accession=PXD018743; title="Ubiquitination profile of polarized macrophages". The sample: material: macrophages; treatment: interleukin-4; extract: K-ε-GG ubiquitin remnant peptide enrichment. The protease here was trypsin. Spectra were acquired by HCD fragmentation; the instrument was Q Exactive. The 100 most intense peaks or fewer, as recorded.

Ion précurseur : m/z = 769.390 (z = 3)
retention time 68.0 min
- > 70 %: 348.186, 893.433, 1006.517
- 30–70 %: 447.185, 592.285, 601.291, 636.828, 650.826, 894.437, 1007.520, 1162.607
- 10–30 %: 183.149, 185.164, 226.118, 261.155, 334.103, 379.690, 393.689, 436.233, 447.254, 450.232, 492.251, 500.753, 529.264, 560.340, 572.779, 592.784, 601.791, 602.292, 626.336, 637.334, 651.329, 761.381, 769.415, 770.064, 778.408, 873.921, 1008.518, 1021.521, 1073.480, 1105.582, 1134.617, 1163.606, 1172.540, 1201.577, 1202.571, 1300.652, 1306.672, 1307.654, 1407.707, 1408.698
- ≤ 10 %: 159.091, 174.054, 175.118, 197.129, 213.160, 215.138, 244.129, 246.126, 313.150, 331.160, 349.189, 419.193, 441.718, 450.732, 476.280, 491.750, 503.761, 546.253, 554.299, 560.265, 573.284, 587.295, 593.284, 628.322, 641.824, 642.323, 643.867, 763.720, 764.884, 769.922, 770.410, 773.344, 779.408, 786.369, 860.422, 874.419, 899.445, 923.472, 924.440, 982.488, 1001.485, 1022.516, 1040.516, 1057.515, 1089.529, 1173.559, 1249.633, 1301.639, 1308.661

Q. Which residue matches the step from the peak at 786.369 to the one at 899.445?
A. The spacing comes out at 113.076. That corresponds to leucine or isoleucine (L/I), residue mass 113.084.

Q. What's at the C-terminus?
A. Lysine, symbol K.

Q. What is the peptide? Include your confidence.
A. KVFNHC(+57.02)LTGSGVIDW(+31.99)LVSNK, fairly high

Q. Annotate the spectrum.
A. 159.09: imm. W, 185.16: int(VI-CO), 197.13: int(LT-H2O), 213.16: int(VI), 215.14: int(LT), 244.13: y2-NH3, 261.16: y2, 331.16: y3-NH3, 334.10: int(DW(+31.99)), 348.19: y3, 349.19: y3 iso1, 393.69: b6(2+), 441.72: b7-NH3(2+), 447.19: int(IDW(+31.99)), 447.25: y4, 450.23: b7(2+), 450.73: b7(2+) iso1, 491.75: b8-H2O(2+), 500.75: b8(2+), 503.76: y8(2+), 529.26: b9(2+), 546.25: int(VIDW(+31.99)), 560.34: y5, 572.78: b10(2+), 573.28: b10(2+) iso1, 592.29: b11-H2O(2+), 592.78: b11-H2O(2+) iso1, 593.28: b11-H2O(2+) iso2, 601.29: b11(2+), 601.79: b11(2+) iso1, 602.29: b11(2+) iso2, 626.34: b5, 641.82: b12-H2O(2+), 642.32: b12-H2O(2+) iso1, 650.83: b12(2+), 651.33: b12(2+) iso1, 761.38: y6-NH3, 763.72: precursor-NH3(3+), 764.88: b14(2+), 778.41: y6, 779.41: y6 iso1, 786.37: b6, 873.92: b15(2+), 874.42: b15(2+) iso1, 893.43: y7, 894.44: y7 iso1, 899.45: b7, 982.49: b8-H2O, 1006.52: y8, 1007.52: y8 iso1, 1008.52: y8 iso2, 1057.52: b9, 1089.53: y19(2+), 1105.58: y9, 1162.61: y10, 1163.61: y10 iso1, 1201.58: b11, 1202.57: b11 iso1, 1249.63: y11, 1300.65: b12, 1306.67: y12, 1407.71: y13, 1408.70: y13 iso1

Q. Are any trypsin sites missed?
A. The enzyme failed to cut after K1, giving a count of 1.

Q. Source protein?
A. Pleckstrin (Plek, Q9JHK5), residues 150 to 169.

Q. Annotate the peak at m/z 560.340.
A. mz=560.340; ion=y5; description=the last 5 residues (LVSNK), charge 1+

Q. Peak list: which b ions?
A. b5, b6, b7, b8, b9, b10, b11, b12, b14 and b15.